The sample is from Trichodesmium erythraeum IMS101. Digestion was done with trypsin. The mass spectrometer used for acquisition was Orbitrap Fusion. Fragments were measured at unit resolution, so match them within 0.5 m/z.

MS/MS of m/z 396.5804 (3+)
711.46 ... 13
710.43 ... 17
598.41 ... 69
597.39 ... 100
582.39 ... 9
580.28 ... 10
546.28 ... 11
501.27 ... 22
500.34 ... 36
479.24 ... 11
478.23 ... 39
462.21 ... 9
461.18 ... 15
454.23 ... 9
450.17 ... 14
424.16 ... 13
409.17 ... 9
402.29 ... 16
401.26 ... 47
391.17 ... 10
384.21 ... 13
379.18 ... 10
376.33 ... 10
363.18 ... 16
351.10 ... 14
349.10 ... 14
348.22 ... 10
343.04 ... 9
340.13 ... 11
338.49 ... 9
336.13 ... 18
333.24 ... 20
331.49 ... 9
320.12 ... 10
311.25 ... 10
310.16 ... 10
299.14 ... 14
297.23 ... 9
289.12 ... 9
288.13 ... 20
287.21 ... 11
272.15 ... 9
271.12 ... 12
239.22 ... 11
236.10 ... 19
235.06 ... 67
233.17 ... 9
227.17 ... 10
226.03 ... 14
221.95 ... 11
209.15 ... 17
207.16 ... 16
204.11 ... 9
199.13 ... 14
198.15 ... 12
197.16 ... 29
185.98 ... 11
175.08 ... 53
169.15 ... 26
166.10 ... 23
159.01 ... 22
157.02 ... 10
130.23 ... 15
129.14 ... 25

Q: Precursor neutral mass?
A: Neutral mass: 1186.719 Da; formula: (m/z − 1.00728) × 3.

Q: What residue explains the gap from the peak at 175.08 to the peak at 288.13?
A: A gap of 113.05 fits leucine or isoleucine (L/I), residue mass 113.08.

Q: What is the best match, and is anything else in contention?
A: DKPHLPVLIR
Confidence: secure, 99%
Alternative assignments: none found

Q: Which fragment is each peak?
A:
175.08: y1
271.12: y2-NH3
288.13: y2
299.14: y5++
384.21: y3-NH3
401.26: y3
402.29: y3 M+1
461.18: b4-NH3
478.23: b4
479.24: b4 M+1
500.34: y4
597.39: y5
710.43: y6